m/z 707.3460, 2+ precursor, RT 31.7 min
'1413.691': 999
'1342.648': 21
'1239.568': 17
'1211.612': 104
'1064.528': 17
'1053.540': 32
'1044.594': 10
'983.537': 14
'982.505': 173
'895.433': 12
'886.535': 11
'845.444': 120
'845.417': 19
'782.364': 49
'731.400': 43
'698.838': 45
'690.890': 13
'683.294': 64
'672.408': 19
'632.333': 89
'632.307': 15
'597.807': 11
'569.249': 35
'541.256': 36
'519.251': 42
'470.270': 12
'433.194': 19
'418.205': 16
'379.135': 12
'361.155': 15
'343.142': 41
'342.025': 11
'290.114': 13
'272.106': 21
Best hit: AMSAAHNVLTNER (high, 99%)
Modifications: none
Chemical formula: C57H96N20O20S
Precursor mass error: -4.0 ppm
Share of listed intensity explained: 92%
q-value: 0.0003
Source protein: histidine kinase (CCNA_03143, A0A0H3CBI6)
Protein's organism: Caulobacter vibrioides
Observed mass: 1412.677 Da
Cleavage: one end was not made by the enzyme
Peak labels:
  418.205 y3
  519.251 y4
  632.333 y5
  731.400 y6
  845.444 y7
  982.505 y8
  1053.540 y9
  1211.612 y11
  1342.648 y12
  290.114 b3
  361.155 b4
  569.249 b6
  683.294 b7
  782.364 b8
  895.433 b9
  1239.568 b12
  597.807 y11-NH3++
  272.106 b3-H2O
  343.142 b4-H2O
  541.256 a6
  698.838 parent-NH3++
  1413.691 parent

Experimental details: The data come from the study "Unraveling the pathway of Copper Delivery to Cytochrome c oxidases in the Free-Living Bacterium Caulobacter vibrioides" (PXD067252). Sample origin: Caulobacter vibrioides NA1000. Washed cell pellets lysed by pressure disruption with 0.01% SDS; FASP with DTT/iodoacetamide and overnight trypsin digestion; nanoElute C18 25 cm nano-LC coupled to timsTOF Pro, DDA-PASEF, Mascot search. Recorded for this sample: strain: NA1000; material: whole cells. The enzyme used for digestion was trypsin. MS/MS acquired on timsTOF Pro.